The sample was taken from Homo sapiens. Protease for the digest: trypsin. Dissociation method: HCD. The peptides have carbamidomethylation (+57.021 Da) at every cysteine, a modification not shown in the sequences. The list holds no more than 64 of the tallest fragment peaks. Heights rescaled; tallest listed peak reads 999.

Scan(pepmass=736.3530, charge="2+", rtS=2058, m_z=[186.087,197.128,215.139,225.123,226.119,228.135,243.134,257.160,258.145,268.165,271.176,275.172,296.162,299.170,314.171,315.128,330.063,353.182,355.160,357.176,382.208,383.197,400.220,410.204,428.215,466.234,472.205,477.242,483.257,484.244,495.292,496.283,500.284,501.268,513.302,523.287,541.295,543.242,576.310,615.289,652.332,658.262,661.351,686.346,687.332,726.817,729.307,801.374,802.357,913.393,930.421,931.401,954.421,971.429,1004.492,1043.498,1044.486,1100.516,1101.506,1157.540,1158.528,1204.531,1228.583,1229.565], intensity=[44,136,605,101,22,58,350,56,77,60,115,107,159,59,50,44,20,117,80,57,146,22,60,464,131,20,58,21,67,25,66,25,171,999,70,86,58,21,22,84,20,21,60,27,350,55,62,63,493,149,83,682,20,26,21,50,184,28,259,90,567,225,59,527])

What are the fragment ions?
int. AGG at 186.087 | a2 at 215.139 | b2-H2O at 225.123 | int. GGL at 228.135 | b2 at 243.134 | y2-H2O at 257.160 | y2-NH3 at 258.145 | y2 at 275.172 | b3-H2O at 296.162 | int. LAGG at 299.170 | b3 at 314.171 | b4-H2O at 353.182 | int. PQ[Deamidated]Q at 355.160 | int. GGLE at 357.176 | a5 at 400.220 | b5-H2O at 410.204 | b5 at 428.215 | y4-H2O at 483.257 | y4-NH3 at 484.244 | y4 at 501.268 | a6 at 513.302 | b6-H2O at 523.287 | b6 at 541.295 | y12++ at 615.289 | b7-H2O at 652.332 | y6 at 687.332 | y7 at 802.357 | y8-H2O at 913.393 | y8 at 931.401 | b10 at 971.429 | y9 at 1044.486 | y10 at 1101.506 | y11 at 1158.528 | y12 at 1229.565

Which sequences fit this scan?
ELAGGLEDGEPQ[Deamidated]QK
Confidence: 98%
Also possible: -

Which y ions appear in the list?
y2, y4, y6, y7, y8, y9, y10, y11 and y12.

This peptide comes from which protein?
Zinc phosphodiesterase ELAC protein 2 (ELAC2, Q9BQ52), residues 798 to 811.

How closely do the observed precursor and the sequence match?
The deviation from the calculated m/z of 736.3492 is +5.2 ppm.